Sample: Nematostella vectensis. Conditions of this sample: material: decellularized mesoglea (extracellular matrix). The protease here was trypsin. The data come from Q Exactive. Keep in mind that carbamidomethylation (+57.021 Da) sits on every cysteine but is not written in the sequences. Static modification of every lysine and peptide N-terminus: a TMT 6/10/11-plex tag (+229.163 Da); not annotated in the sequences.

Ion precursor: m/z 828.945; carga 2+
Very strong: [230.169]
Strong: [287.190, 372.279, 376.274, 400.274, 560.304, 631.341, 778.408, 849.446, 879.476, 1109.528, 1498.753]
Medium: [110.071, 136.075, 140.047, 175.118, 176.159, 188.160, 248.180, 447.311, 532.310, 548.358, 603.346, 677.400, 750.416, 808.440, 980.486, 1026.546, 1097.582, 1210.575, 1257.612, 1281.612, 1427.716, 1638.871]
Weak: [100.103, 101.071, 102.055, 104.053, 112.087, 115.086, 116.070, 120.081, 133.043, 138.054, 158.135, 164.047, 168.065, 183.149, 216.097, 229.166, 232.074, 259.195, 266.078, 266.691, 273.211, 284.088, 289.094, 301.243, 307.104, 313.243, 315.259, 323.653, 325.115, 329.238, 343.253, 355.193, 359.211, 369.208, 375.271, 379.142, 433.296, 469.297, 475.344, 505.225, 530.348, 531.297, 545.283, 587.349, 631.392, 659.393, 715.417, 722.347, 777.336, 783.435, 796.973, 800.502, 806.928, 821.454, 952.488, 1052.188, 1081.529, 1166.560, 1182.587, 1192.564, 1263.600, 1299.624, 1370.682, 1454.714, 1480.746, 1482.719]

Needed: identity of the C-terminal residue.
K (lysine).

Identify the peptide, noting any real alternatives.
1) GICAFAMETAK (confidence 99%)

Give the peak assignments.
immonium E = 102.055, immonium M = 104.053, immonium F = 120.081, immonium C(cam) = 133.043, cleaved tag = 230.169, internal CA = 232.074, a_1 = 259.195, b_1 = 287.190, a_2 = 372.279, y_1 = 376.274, internal CAF = 379.142, b_2 = 400.274, y_2 = 447.311, y_3-H2O = 530.348, a_3 = 532.310, y_3 = 548.358, b_3 = 560.304, a_4 = 603.346, b_4 = 631.341, y_4-H2O = 659.393, y_4 = 677.400, a_5 = 750.416, b_5 = 778.408, y_5 = 808.440, a_6 = 821.454, b_6 = 849.446, y_6 = 879.476, a_7 = 952.488, b_7 = 980.486, y_7 = 1026.546, a_8 = 1081.529, y_8 = 1097.582, b_8 = 1109.528, a_9 = 1182.587, b_9-H2O = 1192.564, b_9 = 1210.575, y_9 = 1257.612, b_10-H2O = 1263.600, b_10 = 1281.612

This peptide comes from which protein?
Glucosamine 6-phosphate N-acetyltransferase (NEMVEDRAFT_v1g242429, A7S2M4), residues 204 to 214.